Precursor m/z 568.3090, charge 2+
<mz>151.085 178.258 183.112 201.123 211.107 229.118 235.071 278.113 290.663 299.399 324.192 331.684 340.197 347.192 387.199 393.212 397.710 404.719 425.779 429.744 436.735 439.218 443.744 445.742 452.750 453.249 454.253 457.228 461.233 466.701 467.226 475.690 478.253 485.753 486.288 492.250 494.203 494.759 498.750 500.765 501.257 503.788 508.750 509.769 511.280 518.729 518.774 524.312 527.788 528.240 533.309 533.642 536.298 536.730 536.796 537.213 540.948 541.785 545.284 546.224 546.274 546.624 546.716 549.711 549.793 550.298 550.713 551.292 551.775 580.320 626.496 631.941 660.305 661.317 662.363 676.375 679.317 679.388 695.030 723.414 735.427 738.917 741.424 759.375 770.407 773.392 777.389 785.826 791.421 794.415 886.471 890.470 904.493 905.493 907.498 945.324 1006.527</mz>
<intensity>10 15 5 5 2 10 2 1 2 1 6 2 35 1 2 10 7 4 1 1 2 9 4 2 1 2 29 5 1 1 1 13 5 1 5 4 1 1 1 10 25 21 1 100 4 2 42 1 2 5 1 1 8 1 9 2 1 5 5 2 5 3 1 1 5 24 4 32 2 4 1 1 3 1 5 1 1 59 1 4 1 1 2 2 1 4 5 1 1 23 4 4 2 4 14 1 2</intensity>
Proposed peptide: EVLDKRYNV (confidence 99%)
Modifications: none; Calculated mass: 1134.6033 Da; Mass error: +0.1 ppm; Intensity explained: 62%; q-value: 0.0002; Protein: Serine/threonine-protein kinase PRP4 homolog (PRP4K, Q13523); Residues: 681-689; Organism: Homo sapiens; Order not fixed by the main ion series: none
Labelled peaks: 201.123 -> a2; 211.107 -> b2-H2O; 229.118 -> b2; 278.113 -> internal YN; 324.192 -> b3-H2O; 331.684 -> y5-NH3++; 340.197 -> y5++; 397.710 -> y6++; 439.218 -> b4-H2O; 443.744 -> b7-H2O++; 445.742 -> y7-NH3++; 452.750 -> b7++; 454.253 -> y7++; 457.228 -> b4; 500.765 -> b8-H2O++; 501.257 -> b8-NH3++; 503.788 -> y8++; 509.769 -> b8++; 551.292 -> y4; 662.363 -> y5-NH3; 679.388 -> y5; 723.414 -> b6-H2O; 741.424 -> b6; 777.389 -> y6-NH3; 794.415 -> y6; 886.471 -> b7-H2O; 890.470 -> y7-NH3; 904.493 -> b7; 907.498 -> y7

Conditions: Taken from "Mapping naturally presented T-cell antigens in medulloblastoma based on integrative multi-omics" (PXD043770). Organism: Homo sapiens. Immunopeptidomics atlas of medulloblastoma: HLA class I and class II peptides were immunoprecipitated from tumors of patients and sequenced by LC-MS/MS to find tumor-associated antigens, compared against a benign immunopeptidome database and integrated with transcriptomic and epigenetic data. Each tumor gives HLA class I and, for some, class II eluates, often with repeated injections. Sample details: material: brain tumor tissue; clinical group: medulloblastoma; extract: HLA class I immunoprecipitation (W6/32). Proteolytic digestion was not part of the sample preparation. Measured on Orbitrap Fusion Lumos (CID).